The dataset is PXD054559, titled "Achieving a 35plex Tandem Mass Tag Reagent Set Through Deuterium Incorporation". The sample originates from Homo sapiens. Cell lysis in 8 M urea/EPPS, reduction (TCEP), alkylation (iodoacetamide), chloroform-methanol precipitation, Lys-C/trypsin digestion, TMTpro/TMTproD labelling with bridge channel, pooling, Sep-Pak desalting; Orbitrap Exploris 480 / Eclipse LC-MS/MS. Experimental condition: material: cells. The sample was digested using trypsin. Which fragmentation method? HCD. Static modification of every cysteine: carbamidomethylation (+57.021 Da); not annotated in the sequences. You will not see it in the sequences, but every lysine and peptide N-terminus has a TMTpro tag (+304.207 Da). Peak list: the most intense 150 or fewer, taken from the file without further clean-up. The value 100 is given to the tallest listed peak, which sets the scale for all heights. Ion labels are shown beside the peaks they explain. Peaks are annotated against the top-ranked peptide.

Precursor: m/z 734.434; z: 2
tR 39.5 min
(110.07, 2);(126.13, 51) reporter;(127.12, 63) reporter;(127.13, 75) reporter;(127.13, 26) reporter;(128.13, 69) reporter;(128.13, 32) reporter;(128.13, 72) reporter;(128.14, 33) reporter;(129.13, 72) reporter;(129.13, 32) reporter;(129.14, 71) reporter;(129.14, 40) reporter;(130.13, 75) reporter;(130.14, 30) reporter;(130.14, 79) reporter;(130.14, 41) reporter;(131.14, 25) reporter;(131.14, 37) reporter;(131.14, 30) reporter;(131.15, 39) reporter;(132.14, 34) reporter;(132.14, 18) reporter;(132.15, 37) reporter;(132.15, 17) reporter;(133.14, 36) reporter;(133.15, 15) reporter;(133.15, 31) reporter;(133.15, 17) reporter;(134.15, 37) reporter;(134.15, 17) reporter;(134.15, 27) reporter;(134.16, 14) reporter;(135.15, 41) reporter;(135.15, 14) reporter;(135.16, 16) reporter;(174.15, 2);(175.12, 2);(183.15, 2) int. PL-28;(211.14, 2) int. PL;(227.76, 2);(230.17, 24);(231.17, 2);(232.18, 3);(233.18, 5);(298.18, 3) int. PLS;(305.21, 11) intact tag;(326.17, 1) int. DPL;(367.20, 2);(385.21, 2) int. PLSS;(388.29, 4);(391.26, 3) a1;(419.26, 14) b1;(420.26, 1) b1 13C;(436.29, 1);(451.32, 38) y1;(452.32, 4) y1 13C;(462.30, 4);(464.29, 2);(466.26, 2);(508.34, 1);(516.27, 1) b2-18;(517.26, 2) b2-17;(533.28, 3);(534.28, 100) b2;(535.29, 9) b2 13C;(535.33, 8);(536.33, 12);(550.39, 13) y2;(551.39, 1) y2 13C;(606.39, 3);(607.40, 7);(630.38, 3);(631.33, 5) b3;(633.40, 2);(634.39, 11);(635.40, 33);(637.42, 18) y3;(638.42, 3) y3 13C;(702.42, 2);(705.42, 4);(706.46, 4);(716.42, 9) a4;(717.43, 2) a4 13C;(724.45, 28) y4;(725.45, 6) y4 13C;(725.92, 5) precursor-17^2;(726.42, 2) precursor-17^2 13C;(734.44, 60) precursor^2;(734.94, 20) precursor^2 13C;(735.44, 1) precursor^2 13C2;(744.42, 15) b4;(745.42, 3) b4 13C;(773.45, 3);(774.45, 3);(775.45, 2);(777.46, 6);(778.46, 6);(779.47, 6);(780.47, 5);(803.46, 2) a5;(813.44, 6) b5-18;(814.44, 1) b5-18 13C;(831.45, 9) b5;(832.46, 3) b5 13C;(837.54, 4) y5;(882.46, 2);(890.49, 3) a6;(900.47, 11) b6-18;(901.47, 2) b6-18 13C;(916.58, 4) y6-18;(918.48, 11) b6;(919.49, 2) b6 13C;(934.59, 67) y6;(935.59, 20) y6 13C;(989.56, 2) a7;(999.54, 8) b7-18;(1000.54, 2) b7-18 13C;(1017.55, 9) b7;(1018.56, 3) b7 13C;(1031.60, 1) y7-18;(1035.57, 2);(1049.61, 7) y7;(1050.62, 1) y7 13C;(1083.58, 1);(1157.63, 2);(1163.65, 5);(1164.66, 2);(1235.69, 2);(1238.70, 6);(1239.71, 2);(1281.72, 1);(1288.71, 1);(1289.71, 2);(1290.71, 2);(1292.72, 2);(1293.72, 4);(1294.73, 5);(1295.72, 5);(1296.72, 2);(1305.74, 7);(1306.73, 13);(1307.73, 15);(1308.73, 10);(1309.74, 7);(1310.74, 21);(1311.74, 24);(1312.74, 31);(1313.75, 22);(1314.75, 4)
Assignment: NDPLSSVK, 99%
Molecular formula: C52[13C]14H112N12[15N]4O20 | Calculated mass: 1466.8590 Da | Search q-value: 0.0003 | Residues the ladder does not order: none